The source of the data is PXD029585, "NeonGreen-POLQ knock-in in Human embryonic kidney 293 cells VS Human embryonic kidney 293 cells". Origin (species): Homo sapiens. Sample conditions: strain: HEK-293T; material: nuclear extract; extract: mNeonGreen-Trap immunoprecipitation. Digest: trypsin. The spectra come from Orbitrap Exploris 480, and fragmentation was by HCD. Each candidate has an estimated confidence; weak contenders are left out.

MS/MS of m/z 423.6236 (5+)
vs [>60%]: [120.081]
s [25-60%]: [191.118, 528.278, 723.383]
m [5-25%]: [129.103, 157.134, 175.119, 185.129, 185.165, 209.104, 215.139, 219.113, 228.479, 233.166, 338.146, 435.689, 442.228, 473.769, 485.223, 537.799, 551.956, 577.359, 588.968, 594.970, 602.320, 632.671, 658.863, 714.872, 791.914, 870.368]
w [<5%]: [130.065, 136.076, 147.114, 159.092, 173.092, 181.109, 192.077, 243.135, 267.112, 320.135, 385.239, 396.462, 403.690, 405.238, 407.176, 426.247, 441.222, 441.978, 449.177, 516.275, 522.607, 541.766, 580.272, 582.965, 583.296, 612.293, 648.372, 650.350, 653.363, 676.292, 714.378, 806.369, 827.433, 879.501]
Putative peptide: AFLEAHELEQHRVIHER - secure, 99%
Share of listed intensity explained: 64% | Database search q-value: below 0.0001 | Organism: Homo sapiens | Residues whose order the peaks leave open: A1-F2, R12-I14, H15-E16
Explained peaks: 120.081 imm. F | 175.119 y1 | 181.109 internal-AH-CO | 191.118 a2 | 209.104 internal-AH | 215.139 internal-LE-CO | 219.113 b2 | 243.135 internal-LE | 320.135 internal-EAH-H2O | 338.146 internal-EAH | 405.238 y6^2 | 441.222 y3 | 473.769 y7^2 | 528.278 y12^3 | 537.799 y8^2 | 551.956 y13^3 | 594.970 y14^3 | 602.320 y9^2 | 632.671 y15^3 | 650.350 y10-NH3^2 | 658.863 y10^2 | 714.378 y11-H2O^2 | 714.872 y11-NH3^2 | 723.383 y11^2 | 791.914 y12^2 | 827.433 y13^2